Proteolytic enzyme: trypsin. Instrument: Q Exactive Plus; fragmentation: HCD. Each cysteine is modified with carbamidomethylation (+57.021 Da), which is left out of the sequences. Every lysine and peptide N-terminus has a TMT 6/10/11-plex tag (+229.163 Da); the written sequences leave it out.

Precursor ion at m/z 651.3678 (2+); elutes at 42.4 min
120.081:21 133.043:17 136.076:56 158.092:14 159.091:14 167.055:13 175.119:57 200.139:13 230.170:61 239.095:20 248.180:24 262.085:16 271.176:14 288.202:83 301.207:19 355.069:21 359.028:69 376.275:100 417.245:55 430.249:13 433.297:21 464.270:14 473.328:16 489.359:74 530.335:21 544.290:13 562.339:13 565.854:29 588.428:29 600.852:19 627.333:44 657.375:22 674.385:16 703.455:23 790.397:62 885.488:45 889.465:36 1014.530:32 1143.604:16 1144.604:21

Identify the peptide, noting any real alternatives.
AENILDELR
Probability: 99%

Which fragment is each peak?
y2 = 288.202; tag ion = 230.170; y1 = 175.119; y3 = 417.245; b6 = 885.488; b7 = 1014.530; b4 = 657.375; b1 = 301.207; y1-NH3 = 158.092; y2-NH3 = 271.176; b3 = 544.290; b2 = 430.249
Further peaks fit a co-eluting peptide: YAYYVTCTDVIK, 3+, precursor 652.02. Ions: y1 = 376.275; b2 = 464.270; y2 = 489.359; y3 = 588.428; b3 = 627.333; y4 = 703.455; b4 = 790.397; b5 = 889.465